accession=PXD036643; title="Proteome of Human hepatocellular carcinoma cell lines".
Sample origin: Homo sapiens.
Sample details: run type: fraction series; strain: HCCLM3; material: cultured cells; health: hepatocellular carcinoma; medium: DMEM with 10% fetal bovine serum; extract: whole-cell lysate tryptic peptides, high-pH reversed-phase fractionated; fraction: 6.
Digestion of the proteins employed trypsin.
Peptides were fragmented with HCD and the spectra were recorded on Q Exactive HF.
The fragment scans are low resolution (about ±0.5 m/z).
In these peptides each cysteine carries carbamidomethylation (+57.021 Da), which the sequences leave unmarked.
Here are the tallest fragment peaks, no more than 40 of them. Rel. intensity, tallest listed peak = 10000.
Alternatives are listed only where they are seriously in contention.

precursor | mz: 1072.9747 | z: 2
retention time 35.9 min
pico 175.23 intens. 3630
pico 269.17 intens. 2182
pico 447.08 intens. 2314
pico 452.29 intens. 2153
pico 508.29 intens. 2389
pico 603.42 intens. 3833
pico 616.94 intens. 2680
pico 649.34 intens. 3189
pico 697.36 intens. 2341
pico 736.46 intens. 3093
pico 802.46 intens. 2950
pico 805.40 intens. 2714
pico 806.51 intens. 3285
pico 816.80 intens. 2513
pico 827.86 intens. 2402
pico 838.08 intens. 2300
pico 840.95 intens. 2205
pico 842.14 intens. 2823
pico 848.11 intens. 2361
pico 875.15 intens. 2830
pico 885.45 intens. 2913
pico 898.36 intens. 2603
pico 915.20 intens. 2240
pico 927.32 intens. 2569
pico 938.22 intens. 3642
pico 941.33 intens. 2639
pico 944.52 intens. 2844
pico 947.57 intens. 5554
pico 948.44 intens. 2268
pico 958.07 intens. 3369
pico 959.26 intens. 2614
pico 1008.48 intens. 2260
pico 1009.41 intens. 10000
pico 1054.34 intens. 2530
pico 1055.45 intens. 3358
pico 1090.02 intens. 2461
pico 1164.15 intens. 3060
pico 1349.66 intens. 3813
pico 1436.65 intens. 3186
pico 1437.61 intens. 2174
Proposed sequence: GVMM[Oxidation]HHSNLIAGMTGQCER (0.60) / GVM[Oxidation]MHHSNLIAGMTGQCER (0.30)
Protein: Long-chain-fatty-acid--CoA ligase 4 (ACSL4, O60488)
Residues: 287-305
Taxon: Homo sapiens
Annotated peaks, assuming the first:
- 1009.41: y9
- 1349.66: y12
- 938.22: y8
- 175.23: y1
- 649.34: y5
- 1436.65: y13
- 447.08: y3-NH3
- 1437.61: y13 iso1